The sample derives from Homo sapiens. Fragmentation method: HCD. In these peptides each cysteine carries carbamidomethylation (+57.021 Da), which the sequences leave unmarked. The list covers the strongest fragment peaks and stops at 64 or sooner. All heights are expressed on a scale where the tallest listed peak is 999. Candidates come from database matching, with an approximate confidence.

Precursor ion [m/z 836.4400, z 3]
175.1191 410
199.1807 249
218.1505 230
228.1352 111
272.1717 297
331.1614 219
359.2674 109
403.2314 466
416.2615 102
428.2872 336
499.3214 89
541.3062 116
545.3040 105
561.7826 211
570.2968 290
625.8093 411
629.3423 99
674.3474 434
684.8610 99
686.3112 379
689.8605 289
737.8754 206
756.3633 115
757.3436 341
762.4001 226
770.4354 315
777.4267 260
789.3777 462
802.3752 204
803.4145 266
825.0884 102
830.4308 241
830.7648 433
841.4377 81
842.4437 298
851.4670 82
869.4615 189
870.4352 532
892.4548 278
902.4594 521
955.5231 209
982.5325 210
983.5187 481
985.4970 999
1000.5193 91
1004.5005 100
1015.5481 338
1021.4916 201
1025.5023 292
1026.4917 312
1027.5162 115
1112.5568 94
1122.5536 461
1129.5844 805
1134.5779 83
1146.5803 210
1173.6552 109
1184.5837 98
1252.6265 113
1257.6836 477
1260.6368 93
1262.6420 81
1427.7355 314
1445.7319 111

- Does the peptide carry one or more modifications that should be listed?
  No modifications to list.

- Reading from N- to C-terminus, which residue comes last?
  R (arginine).

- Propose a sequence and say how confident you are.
  RLQLEETDHQKNLLDEELQR [99%]

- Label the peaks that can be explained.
  y1 +R (175.1191); y3 +LQ (416.2615); y4 +E (545.3040); y5 +E (674.3474); y6 +D (789.3777); y7 +L (902.4594); y8 +L (1015.5481); y9 +N (1129.5844); y10 +K (1257.6836); y10^2 (629.3423); b8 (985.4970); b9 +H (1122.5536); b9^2 (561.7826); b10^2 +Q (625.8093); b11^2 +K (689.8605); b13^2 +NL (803.4145); y9-NH3 (1112.5568); y11-NH3^2 (684.8610); b12-H2O^2 (737.8754); prec-H2O^3 (830.4308); prec-NH3^3 (830.7648); int NL (228.1352)